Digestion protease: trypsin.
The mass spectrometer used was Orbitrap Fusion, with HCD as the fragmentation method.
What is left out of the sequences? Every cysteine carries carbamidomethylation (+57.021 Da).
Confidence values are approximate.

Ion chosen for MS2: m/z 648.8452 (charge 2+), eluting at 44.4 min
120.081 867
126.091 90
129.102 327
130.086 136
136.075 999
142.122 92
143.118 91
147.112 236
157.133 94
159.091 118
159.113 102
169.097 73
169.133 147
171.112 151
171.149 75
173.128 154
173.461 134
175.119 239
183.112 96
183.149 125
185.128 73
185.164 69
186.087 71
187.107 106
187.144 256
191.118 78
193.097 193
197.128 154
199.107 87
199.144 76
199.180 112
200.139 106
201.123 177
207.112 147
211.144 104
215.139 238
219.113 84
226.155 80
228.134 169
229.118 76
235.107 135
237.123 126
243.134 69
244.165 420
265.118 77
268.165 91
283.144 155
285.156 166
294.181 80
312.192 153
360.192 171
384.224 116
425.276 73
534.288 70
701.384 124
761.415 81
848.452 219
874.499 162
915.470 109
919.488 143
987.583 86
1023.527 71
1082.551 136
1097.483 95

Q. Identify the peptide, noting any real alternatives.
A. LTYAFADATVPK, firm, 99%

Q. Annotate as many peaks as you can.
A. {"y1": 147.11, "y2": 244.17, "y7": 701.38, "y8": 848.45, "y9": 919.49, "y10": 1082.55, "b2": 215.14, "y1-H2O": 129.10, "y1-NH3": 130.09, "y2-H2O": 226.16, "b2-H2O": 197.13, "b3-H2O": 360.19, "a2": 187.14, "int. TV-CO": 173.13, "int. TV-H2O": 183.11, "int. AF-CO": 191.12, "int. TV": 201.12, "int. YA-CO": 207.11, "int. AF": 219.11, "int. YA": 235.11, "int. TY-CO": 237.12, "int. TY": 265.12, "imm F": 120.08, "imm Y": 136.08}